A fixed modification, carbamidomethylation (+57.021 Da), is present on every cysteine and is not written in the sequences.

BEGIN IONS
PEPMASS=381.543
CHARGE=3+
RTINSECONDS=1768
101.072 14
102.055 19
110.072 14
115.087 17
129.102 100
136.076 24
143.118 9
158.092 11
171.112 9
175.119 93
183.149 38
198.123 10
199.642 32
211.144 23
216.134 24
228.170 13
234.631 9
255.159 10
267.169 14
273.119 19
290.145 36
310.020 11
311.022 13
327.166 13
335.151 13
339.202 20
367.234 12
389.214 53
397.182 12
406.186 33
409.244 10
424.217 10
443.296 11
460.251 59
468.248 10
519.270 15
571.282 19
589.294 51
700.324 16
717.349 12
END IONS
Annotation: y1+ (175.12) | y2+ (290.15) | y3+ (389.21) | y4+ (460.25) | y5+ (589.29) | y6+ (717.35) | b2+ (216.13) | y1-NH3+ (158.09) | y2-NH3+ (273.12) | y5-H2O+ (571.28) | y6-NH3+ (700.32) | b2-H2O+ (198.12) | b4-NH3+ (409.24) | internal AV-CO (143.12) | internal AV (171.11) | internal PL-CO (183.15) | internal PL (211.14) | internal PLQ (339.20) | internal PLQE (468.25) | immonium Q (101.07) | immonium E (102.06)
Peptide matches:
1. SKPLQEAVDR - 95%
Mods: none
Matched intensity: 60%
Cleavages seen: 7 of 9
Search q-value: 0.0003
Source protein: RNA-binding protein NOB1 (Nob1, Q8BW10)
Residues the ladder does not order: S1-K2, P3-L4

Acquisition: The sample was prepared from Mus musculus. The enzyme used for digestion was trypsin. The fragmentation method was HCD, and the measurements were made on Q Exactive.